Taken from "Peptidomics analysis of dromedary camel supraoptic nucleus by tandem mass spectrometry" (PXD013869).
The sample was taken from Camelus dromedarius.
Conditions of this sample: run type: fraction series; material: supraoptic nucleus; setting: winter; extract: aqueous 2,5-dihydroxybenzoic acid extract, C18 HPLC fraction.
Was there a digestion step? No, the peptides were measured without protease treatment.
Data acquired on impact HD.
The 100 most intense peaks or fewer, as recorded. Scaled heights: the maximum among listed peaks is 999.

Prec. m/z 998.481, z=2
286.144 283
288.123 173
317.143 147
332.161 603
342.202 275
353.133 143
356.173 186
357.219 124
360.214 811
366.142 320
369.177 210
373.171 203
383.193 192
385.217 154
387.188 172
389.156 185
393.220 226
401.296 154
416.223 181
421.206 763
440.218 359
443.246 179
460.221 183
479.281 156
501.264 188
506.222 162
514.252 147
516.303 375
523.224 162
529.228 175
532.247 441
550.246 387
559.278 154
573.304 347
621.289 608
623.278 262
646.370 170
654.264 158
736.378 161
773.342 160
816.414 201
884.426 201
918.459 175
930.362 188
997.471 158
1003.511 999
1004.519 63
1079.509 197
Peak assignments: y(3)+ +EVL at 360.214 | y(5)+ +GV at 516.303 | y(9)+ at 816.414 | b(4)+ at 421.206 | b(5)+ +E at 550.246 | b(6)+ +A at 621.289 | b(10)+ at 1079.509 | y(3)-H2O+ at 342.202 | b(3)-H2O+ at 332.161 | b(5)-H2O+ at 532.247 | internal SVAE at 387.188
Call: YSVAEASKNETGGGEGVEVL
Confidence: 90%
PTMs: none | Molecular formula: C84H134N22O34 | Theoretical neutral mass: 1994.9433 Da | Matched intensity: 38%